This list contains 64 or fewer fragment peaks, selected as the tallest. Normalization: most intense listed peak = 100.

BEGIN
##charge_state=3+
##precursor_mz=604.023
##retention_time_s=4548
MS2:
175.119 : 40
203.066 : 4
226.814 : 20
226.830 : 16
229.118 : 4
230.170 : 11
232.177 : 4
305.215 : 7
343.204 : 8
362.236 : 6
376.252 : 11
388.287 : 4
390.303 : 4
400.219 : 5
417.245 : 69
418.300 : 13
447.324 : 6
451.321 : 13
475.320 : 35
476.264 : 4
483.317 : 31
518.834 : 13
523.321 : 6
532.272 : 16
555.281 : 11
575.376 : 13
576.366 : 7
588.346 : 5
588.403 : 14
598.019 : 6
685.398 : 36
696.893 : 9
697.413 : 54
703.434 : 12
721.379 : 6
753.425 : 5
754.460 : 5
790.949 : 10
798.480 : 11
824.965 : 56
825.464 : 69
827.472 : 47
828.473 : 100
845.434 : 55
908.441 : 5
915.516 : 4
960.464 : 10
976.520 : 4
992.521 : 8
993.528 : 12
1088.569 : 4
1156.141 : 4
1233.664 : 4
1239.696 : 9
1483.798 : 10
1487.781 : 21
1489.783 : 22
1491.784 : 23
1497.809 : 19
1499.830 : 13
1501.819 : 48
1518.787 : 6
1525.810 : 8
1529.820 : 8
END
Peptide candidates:
* (+304.21)-LK(+304.21)DALEDLER (confident)
PTMs: a TMTpro tag on the N-terminus and a TMTpro tag on K2 | Calculated monoisotopic mass: 1809.0493 Da | Intensity explained: 31% | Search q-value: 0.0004
Peak labels: 175.119 (y1), 417.245 (y3), 532.272 (y4), 845.434 (y7), 960.464 (y8), 696.893 (y9++), 418.300 (b1), 483.317 (b3++), 518.834 (b4++), 575.376 (b5++), 697.413 (b7++), 400.219 (y3-NH3), 390.303 (a1), 598.019 (p-H2O+++), 305.215 (whole tag)

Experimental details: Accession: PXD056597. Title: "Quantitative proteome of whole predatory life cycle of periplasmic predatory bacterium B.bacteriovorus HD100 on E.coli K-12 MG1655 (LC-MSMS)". Species of origin: Bdellovibrio bacteriovorus HD100. The enzyme used for digestion was trypsin. MS used: Orbitrap Fusion Lumos.